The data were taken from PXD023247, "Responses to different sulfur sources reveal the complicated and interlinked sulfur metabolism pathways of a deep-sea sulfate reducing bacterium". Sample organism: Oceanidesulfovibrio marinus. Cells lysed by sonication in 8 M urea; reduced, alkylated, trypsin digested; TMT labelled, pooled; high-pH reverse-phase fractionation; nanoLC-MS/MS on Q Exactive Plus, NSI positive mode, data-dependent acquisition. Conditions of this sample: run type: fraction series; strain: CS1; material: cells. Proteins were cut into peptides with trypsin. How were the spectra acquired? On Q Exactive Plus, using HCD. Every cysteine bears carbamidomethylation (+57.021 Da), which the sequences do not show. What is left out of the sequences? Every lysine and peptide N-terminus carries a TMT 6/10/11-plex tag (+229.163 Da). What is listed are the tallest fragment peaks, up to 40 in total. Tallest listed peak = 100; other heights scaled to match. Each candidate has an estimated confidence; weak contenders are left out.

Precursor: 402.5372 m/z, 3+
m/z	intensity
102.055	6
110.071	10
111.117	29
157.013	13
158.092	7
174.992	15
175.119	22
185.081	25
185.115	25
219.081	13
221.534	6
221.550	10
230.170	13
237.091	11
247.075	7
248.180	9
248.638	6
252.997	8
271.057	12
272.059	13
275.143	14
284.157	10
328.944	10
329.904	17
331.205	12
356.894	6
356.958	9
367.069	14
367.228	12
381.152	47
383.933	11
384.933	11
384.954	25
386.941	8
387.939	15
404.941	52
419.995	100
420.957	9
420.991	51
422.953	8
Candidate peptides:
1. HEAAM[+15.9949]M[+15.9949]VR | 0.90
PTMs: oxidation on M5 and oxidation on M6
Explained intensity: 12%
Bonds covered: 4 of 7
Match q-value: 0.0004
Neutral mass: 1204.590 Da
Order not shown by the fragments: A4-V7
Annotated peaks: E immonium 102.055, H immonium 110.071, y1-NH3 158.092, y1 175.119, whole tag 230.170, b2^2 248.638, b3^2 284.157, b1 367.228